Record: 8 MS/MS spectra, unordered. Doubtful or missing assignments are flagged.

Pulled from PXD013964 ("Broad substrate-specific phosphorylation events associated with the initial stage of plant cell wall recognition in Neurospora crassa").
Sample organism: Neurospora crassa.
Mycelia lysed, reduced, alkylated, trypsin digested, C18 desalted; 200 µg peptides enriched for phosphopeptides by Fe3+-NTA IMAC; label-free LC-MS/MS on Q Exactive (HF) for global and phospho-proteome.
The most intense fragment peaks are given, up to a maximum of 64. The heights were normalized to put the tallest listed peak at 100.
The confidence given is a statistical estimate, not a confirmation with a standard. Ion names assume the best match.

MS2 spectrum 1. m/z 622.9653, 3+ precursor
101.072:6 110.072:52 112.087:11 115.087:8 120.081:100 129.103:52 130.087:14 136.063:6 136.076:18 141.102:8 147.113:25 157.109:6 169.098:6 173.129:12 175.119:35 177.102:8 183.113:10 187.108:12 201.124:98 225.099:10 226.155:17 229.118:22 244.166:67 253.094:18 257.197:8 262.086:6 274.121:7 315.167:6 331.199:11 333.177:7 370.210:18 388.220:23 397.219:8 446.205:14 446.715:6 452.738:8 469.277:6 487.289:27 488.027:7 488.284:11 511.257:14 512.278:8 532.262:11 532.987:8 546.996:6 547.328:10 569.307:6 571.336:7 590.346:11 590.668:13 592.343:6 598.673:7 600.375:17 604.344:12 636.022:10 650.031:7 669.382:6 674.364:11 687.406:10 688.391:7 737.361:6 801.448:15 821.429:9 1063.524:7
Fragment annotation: 147.11 is y1; 244.17 is y2; 331.20 is y3; 388.22 is y4; 487.29 is y5; 600.38 is y6; 687.41 is y7; 801.45 is y8; 257.20 is b2; 129.10 is b2++; 130.09 is y1-NH3; 226.16 is y2-H2O; 370.21 is y4-H2O; 469.28 is y5-H2O; 674.36 is b7-H3PO4; 821.43 is b8-H3PO4; 173.13 is int(SL-CO); 183.11 is int(SL-H2O); 201.12 is int(SL); 262.09 is int(M(ox)N); 315.17 is int(NSL); 120.08 is imm(F); 488.28 is y5 isotope
Peptide candidates: {"KKSGFS(ph)GFM(ox)NSLVGSPK": "50%", "KKS(ph)GFSGFM(ox)NSLVGSPK": "45%"}
Precursor neutral mass: 1865.874 Da

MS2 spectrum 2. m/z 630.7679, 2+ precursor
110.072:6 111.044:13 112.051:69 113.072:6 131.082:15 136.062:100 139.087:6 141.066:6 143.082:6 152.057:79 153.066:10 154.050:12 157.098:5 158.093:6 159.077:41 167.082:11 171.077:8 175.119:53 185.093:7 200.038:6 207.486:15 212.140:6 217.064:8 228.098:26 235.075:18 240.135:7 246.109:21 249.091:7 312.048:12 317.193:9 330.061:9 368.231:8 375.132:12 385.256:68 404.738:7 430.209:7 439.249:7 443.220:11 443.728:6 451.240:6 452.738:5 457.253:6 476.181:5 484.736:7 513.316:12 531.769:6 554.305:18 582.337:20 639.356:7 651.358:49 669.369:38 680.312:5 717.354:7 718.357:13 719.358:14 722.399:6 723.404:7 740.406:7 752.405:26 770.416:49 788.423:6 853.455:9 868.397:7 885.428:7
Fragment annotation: 175.12 is y1; 385.26 is y3; 513.32 is y4; 680.31 is y5; 868.40 is y7; 159.08 is b2; 246.11 is b3; 158.09 is y1-NH3; 368.23 is y3-NH3; 582.34 is y5-H3PO4; 669.37 is y6-H3PO4; 770.42 is y7-H3PO4; 141.07 is b2-H2O; 228.10 is b3-H2O; 375.13 is b4-H2O; 476.18 is b5-H2O; 131.08 is a2
Peptide candidates: {"TGSM(ox)TSS(ph)QPLR": "98%"}
Molecular formula: C46H82N15O22PS; Mass error: -0.4 ppm; Cleavages seen: 7 of 10; Precursor neutral mass: 1259.521 Da

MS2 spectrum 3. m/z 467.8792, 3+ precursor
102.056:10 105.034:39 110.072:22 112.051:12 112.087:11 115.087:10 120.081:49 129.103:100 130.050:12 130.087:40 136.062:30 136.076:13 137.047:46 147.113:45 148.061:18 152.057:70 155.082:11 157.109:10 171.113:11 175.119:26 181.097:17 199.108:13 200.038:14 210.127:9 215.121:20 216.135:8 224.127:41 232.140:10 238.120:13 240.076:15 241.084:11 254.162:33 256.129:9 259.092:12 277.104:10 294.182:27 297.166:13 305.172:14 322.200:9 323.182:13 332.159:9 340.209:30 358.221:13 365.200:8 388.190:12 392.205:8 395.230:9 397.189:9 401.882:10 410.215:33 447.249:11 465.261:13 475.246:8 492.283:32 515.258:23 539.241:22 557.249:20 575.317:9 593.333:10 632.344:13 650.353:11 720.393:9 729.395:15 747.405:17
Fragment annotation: 147.11 is y1; 294.18 is y2; 395.23 is y3; 492.28 is y4; 593.33 is y5; 297.17 is y5++; 650.35 is y6; 747.41 is y7; 254.16 is b2; 129.10 is y1-H2O; 130.09 is y1-NH3; 575.32 is y5-H2O; 632.34 is y6-H2O; 729.40 is y7-H2O; 365.20 is y7-H2O++; 323.18 is b3-H3PO4; 410.22 is b4-H3PO4; 557.25 is b5-H3PO4; 238.12 is int(PGT-H2O); 256.13 is int(PGT); 112.09 is imm(R-NH3); 120.08 is imm(F)
Peptide candidates: {"RPS(ph)SM(ox)PGTPTFK": "55%", "RPSS(ph)M(ox)PGTPTFK": "40%"}
Precursor neutral mass: 1400.616 Da

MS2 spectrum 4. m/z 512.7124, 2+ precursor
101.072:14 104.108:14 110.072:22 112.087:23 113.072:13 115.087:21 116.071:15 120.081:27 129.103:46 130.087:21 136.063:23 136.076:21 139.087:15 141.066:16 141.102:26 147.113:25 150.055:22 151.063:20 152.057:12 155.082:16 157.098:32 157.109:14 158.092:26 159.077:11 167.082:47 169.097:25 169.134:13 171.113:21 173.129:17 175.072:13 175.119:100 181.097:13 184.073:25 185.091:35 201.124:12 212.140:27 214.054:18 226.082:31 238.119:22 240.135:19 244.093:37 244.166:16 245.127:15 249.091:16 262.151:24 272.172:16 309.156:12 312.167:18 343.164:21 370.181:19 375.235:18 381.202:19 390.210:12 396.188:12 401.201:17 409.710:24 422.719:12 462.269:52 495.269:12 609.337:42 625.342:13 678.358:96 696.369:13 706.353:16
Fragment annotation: 175.12 is y1; 262.15 is y2; 375.24 is y3; 462.27 is y4; 609.34 is y5; 249.09 is b2; 157.11 is y1-H2O; 158.09 is y1-NH3; 245.13 is y2-NH3; 678.36 is y6-H3PO4; 185.09 is b2-CH4SO; 112.09 is imm(R-NH3); 120.08 is imm(F)
Peptide candidates: {"TM(ox)S(ph)FSLSR": "80%", "T(ph)M(ox)SFSLSR": "20%"}
Precursor neutral mass: 1023.410 Da

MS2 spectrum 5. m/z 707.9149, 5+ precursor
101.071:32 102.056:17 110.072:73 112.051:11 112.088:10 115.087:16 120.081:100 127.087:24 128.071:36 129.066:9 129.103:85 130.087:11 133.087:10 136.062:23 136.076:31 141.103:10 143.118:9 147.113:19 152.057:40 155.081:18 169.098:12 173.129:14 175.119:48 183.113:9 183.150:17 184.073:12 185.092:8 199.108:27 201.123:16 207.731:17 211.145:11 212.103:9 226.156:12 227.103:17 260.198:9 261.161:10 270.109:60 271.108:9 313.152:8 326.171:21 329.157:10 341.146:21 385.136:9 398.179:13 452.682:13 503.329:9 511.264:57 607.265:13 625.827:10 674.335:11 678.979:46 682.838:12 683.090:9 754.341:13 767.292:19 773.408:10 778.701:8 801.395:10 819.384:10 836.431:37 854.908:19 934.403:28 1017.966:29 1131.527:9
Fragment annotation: -
Peptide candidates: none found
Precursor neutral mass: 3534.538 Da

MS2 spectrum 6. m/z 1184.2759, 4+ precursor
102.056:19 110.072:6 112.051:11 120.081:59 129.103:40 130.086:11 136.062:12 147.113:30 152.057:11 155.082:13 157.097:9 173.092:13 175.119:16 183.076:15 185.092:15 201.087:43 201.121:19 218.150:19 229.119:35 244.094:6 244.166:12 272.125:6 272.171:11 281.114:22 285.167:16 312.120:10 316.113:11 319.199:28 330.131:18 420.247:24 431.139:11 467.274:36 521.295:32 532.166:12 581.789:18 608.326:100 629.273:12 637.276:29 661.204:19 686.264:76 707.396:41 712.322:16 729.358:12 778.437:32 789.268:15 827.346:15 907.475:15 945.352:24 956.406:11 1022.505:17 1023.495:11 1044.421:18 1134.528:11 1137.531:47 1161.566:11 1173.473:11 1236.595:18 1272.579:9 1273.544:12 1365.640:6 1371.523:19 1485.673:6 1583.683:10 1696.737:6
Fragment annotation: 147.11 is y1; 218.15 is y2; 319.20 is y3; 420.25 is y4; 521.30 is y5; 608.33 is y6; 707.40 is y7; 778.44 is y8; 907.48 is y9; 1022.51 is y10; 1137.53 is y11; 1236.60 is y12; 1365.64 is y13; 285.17 is b2; 712.32 is b5; 827.35 is b6; 1371.52 is b11; 686.26 is b11++; 1583.68 is b13; 129.10 is y1-H2O; 130.09 is y1-NH3; 201.12 is y2-NH3; 467.27 is b4-H3PO4; 1273.54 is b11-H3PO4; 637.28 is b11-H3PO4++; 155.08 is int(TA-H2O); 157.10 is int(GV); 173.09 is int(TA); 183.08 is int(EA-H2O); 201.09 is int(EA); 229.12 is int(VE); 244.09 is int(NE); 272.13 is int(AEA); 312.12 is int(EAE-H2O); 316.11 is int(DEA); 330.13 is int(EAE); 431.14 is int(DDEA); 532.17 is int(PC(cam)C(cam)N); 661.20 is int(PC(cam)C(cam)NE); 789.27 is int(PC(cam)C(cam)NEQ); 102.06 is imm(E); 120.08 is imm(F); 1023.50 is y10 isotope
Peptide candidates: {"RQS(ph)IFDEDGNEIVLPC(cam)C(cam)NEQGVVEVEAEAEVDDEAVSTTTAK with an M+1 precursor": "95%"}
Molecular formula: C192H307N52O81PS2; Cleavages seen: 18 of 41; Precursor neutral mass: 4733.074 Da (M+1 peak)

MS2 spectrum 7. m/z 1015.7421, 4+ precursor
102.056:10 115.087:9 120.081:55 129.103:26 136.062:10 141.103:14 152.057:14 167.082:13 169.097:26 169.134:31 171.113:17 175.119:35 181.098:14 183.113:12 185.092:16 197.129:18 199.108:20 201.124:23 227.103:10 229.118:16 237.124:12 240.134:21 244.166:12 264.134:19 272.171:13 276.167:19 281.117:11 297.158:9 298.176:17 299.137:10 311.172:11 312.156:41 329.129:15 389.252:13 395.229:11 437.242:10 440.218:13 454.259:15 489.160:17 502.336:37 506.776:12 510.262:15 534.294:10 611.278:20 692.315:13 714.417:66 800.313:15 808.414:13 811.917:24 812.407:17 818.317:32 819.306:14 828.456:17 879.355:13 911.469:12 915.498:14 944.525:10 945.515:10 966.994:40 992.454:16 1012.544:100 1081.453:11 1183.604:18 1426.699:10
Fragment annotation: -
Peptide candidates: unknown
Precursor neutral mass: 4058.939 Da

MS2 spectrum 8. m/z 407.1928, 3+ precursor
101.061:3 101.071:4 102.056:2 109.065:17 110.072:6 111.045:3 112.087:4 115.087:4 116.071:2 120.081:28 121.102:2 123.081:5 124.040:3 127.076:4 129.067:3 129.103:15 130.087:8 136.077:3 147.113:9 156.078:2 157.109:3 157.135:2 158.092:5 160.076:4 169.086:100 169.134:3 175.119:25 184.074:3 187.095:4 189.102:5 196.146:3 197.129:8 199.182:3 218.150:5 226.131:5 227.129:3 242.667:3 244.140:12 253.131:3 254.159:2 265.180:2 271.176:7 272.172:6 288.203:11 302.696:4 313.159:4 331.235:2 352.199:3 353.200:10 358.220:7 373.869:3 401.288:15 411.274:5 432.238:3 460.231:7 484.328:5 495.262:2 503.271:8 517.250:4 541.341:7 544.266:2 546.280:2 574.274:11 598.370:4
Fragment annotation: 175.12 is y1; 288.20 is y2; 401.29 is y3; 244.14 is b2; 157.11 is y1-H2O; 158.09 is y1-NH3; 271.18 is y2-NH3; 484.33 is y4-CH4SO; 541.34 is y5-CH4SO; 598.37 is y6-CH4SO; 226.13 is b2-H2O; 313.16 is b3-H3PO4; 460.23 is b4-H3PO4; 517.25 is b5-H3PO4; 574.27 is b6-H3PO4; 112.09 is imm(R-NH3); 120.08 is imm(F)
Peptide candidates: {"RSS(ph)FGGM(ox)LLR": "70%", "RS(ph)SFGGM(ox)LLR": "25%"}
Precursor neutral mass: 1218.557 Da